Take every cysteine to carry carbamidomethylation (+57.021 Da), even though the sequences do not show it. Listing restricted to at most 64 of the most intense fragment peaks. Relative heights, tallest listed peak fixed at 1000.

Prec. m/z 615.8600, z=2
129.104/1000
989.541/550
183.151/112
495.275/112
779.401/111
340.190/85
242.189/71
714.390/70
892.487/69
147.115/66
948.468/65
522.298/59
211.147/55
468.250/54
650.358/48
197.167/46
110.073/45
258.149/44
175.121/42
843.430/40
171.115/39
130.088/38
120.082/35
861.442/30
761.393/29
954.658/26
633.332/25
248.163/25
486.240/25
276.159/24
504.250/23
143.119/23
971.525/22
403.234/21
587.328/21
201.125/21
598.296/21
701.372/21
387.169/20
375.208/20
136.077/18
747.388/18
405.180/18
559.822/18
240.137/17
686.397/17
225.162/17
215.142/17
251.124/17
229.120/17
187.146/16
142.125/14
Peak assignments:
147.115,y1 +K
276.159,y2 +E
522.298,y4 +FV
650.358,y5 +Q
779.401,y6 +E
892.487,y7 +L
989.541,y8 +P
495.275,y8^2+
242.189,b2 +IK
129.104,y1-H2O
130.088,y1-NH3
258.149,y2-H2O
633.332,y5-NH3
761.393,y6-H2O
971.525,y8-H2O
225.162,b2-NH3
340.190,internal PLE
375.208,internal QFV
387.169,internal EQF-H2O
405.180,internal EQF
468.250,internal PLEQ
504.250,internal EQFV
714.390,internal PLEQFV
120.082,imm F
Peptide call: IKPLEQFVEK
Confidence in the match: secure
PTMs: none | Monoisotopic mass: 1229.7020 Da | Explained intensity: 76% | Protein match: T-box transcription factor TBX20 (TBX20, Q9UMR3)

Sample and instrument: Species: Homo sapiens. Dissociation method: HCD.